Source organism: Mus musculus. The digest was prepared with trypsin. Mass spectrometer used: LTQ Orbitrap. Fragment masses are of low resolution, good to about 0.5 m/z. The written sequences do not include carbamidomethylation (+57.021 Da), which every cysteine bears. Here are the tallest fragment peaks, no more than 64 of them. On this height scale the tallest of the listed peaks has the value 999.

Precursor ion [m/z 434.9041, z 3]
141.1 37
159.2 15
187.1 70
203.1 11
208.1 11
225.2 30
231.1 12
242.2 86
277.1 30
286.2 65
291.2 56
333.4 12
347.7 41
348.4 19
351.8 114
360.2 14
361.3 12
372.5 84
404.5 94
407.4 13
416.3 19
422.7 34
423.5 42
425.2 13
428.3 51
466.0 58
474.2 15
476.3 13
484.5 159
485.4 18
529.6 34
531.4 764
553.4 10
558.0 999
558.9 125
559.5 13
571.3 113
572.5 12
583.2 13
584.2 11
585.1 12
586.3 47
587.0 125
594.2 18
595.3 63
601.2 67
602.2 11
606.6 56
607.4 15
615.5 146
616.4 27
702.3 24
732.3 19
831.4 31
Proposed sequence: LQMVEMPLAHK[+6.0201]
Probability: 99%
Close rivals: nothing close
Monoisotopic mass: 1301.6931 Da
Bonds covered: 6 of 10
Protein: Serpin H1 (Serpinh1, P19324)
Protein positions: 252-262
Protein's organism: Mus musculus
Precursor neutral mass: 1301.690 Da
Stretches of unproven order: P7-K11
Labelled peaks: 571.3 [y5]; 286.2 [y5++]; 702.3 [y6]; 351.8 [y6++]; 831.4 [y7]; 466.0 [y8++]; 531.4 [y9++]; 595.3 [y10++]; 242.2 [b2]; 601.2 [b5]; 586.3 [y10-H2O++]; 225.2 [b2-NH3]; 572.5 [y5 isotope]; 602.2 [b5 isotope]